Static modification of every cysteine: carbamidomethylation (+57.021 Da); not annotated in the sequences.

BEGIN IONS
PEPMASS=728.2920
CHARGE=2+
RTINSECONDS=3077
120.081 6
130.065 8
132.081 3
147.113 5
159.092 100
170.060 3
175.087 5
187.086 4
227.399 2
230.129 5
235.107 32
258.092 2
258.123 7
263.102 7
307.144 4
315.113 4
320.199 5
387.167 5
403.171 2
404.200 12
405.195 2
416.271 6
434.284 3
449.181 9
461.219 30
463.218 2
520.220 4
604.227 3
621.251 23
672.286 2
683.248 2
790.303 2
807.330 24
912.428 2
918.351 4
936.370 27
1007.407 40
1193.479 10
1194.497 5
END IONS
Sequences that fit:
1. DFWAEWCGPCK (confident, 99%)
Modified residues: only the fixed ones; Formula: C66H86N16O18S2; Calculated monoisotopic mass: 1454.5747 Da; Bond coverage: 9 of 10; Cleavage: one end was not made by the enzyme
Peaks accounted for: 159.09 = immonium W, 1007.41 = y(8), 235.11 = a(2), 461.22 = y(4), 936.37 = y(7), 807.33 = y(6), 621.25 = y(5), 404.20 = y(3), 1193.48 = y(9), 449.18 = b(3), 263.10 = b(2), 258.12 = internal WA, 120.08 = immonium F, 387.17 = y(3)-NH3, 147.11 = y(1), 230.13 = internal WA-CO, 520.22 = b(4), 918.35 = y(7)-H2O, 307.14 = y(2), 315.11 = internal CGP, 604.23 = y(5)-NH3, 258.09 = internal PC, 405.20 = internal FWA, 790.30 = y(6)-NH3

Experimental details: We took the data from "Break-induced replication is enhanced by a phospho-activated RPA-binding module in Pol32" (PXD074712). Organisms in this study: Escherichia coli and Saccharomyces cerevisiae. Sample conditions: material: recombinant Trx-Pol32 RBM (aa 248-264) fusion protein expressed in E. coli; treatment: in vitro kinase reaction with TAP-tagged Rim11. Protease for the digest: trypsin. Instrument: Orbitrap Exploris 480; fragmentation: HCD.